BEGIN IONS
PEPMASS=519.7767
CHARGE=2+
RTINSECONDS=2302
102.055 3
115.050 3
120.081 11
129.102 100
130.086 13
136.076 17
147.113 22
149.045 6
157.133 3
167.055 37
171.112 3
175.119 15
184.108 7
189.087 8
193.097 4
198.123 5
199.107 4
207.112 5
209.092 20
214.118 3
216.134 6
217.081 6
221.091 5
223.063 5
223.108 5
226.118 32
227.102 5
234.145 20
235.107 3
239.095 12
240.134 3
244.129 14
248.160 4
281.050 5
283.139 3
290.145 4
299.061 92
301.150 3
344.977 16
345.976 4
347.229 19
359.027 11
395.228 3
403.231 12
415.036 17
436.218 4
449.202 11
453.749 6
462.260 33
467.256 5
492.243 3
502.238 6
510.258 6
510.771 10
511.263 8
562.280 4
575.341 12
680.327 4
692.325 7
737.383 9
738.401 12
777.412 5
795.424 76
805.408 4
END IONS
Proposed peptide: DKGYIDLSK (99%)
Monoisotopic mass: 1037.5393 Da
Error: -0.5 ppm
Bonds covered: 7 of 8
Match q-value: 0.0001
Taxon: Marchantia polymorpha
Order not shown by the fragments: D1-K2
Marked peaks:
y1	147.11
y2	234.15
y3	347.23
y4	462.26
y5	575.34
y6	738.40
y7	795.42
b2	244.13
b3	301.15
b6	692.33
b7	805.41
y1-H2O	129.10
y1-NH3	130.09
y7-H2O	777.41
y8-NH3^2	453.75
b2-H2O	226.12
b2-NH3	227.10
b3-H2O	283.14
a2	216.13
precursor-H2O^2	510.77
precursor-NH3^2	511.26
int(GYID)	449.20
immonium Y	136.08

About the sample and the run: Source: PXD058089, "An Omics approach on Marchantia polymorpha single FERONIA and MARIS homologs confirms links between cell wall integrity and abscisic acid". Taxon: Marchantia polymorpha. Thalli with rhizoids ground, urea/DTT extraction, chloroform-methanol precipitation, trypsin digest; pooled library SCX StageTip fractionation; EASY-nLC 1200 C18 nanoLC, Q Exactive Plus, data-dependent Top15 HCD. The sample: run type: fraction series; material: thallus with rhizoids; pooled conditions: Tak-1, Tak-2, Mpfer-1, Mpmri-1; extract: strong cation exchange fractionation; fraction: SCX fraction 6. Proteins were cut into peptides with trypsin. MS/MS on Q Exactive Plus, fragmentation by HCD.